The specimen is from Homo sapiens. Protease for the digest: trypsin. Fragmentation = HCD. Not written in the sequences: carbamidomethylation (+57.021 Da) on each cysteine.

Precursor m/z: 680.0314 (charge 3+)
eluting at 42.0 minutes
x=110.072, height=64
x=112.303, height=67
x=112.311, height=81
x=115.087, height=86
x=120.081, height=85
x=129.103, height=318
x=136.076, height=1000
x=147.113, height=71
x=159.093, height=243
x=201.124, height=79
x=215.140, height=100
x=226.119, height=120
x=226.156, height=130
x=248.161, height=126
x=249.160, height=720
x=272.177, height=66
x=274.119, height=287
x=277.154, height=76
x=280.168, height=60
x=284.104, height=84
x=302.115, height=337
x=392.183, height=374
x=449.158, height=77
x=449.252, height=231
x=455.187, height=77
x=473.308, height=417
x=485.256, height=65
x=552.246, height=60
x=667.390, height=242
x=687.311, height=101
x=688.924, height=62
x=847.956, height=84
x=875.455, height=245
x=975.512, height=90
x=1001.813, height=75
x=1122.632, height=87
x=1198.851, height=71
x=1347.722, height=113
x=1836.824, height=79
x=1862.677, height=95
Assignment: LYDWIPQNDLLGHPKTK
Est. probability: 0.99
Molecular formula: C95H144N24O26
Calculated mass: 2037.0684 Da
Explained intensity: 68%
Cleavages seen: 7 of 16
Species: Homo sapiens
Observed mass: 2037.072 Da
Stretches of unproven order: L1-Y2, W4-Q7, N8-L11, G12-H13, P14-K15
Annotation:
imm(Y): 136.076
a_2: 249.160
y_4: 473.308
b_3: 392.183
DW internal: 302.115
y_1-H2O: 129.103
DW-CO internal: 274.119
imm(W): 159.093
y_6: 667.390
PK internal: 226.156
y_2: 248.161
PQ internal: 226.119
y_10: 1122.632
PQND internal: 455.187
b_2: 277.154
y_1: 147.113
imm(H): 110.072